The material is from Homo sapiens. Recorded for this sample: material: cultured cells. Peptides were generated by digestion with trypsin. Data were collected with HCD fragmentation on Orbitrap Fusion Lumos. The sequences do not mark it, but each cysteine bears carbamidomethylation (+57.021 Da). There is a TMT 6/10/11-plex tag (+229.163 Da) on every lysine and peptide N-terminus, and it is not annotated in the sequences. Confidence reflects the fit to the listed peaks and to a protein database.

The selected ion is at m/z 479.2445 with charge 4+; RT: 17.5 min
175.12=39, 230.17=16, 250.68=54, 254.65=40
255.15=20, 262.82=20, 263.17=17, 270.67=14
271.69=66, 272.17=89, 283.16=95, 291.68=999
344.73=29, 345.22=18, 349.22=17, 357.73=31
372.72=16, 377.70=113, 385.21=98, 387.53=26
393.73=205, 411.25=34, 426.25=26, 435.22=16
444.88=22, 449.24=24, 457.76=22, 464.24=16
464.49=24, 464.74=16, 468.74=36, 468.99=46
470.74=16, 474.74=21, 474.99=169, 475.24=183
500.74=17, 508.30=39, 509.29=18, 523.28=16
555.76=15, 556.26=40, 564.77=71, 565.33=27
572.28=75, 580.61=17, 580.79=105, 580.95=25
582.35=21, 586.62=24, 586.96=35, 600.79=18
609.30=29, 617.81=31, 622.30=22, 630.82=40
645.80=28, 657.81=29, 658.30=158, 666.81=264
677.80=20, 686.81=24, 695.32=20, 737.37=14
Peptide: RREDQMDGDGPRPR
Probability correct: 99%
Not ruled out: none close
Chemical formula: C73[13C]4H129N28[15N]O26S
Error: +0.0 ppm
Bonds covered: 10 of 13
Protein's organism: Homo sapiens
Residues whose order the peaks leave open: R1-R2, E3-D4, P11-R12
Interpreted peaks:
175.12 → y1
230.17 → tag ion
254.65 → y4-NH3^2
255.15 → y2-NH3
262.82 → b4^3
263.17 → y4^2
271.69 → b2^2
272.17 → y2
283.16 → y5-NH3^2
291.68 → y5^2
377.70 → y7^2
385.21 → b4-NH3^2
387.53 → b7^3
393.73 → b4^2
411.25 → y3-NH3
435.22 → y8^2
444.88 → b9^3
449.24 → b5-NH3^2
457.76 → b5^2
474.74 → p-H2O^4
474.99 → p-NH3^4
475.24 → p-NH3^4 iso1
508.30 → y4-NH3
523.28 → b6^2
555.76 → y10-H2O^2
556.26 → y10-NH3^2
564.77 → y10^2
572.28 → b7-NH3^2
580.79 → b7^2
582.35 → y5
600.79 → b8-NH3^2
609.30 → b8^2
657.81 → b9-H2O^2
658.30 → b9-NH3^2
666.81 → b9^2
677.80 → y12-H2O^2
695.32 → b10^2
737.37 → y7-NH3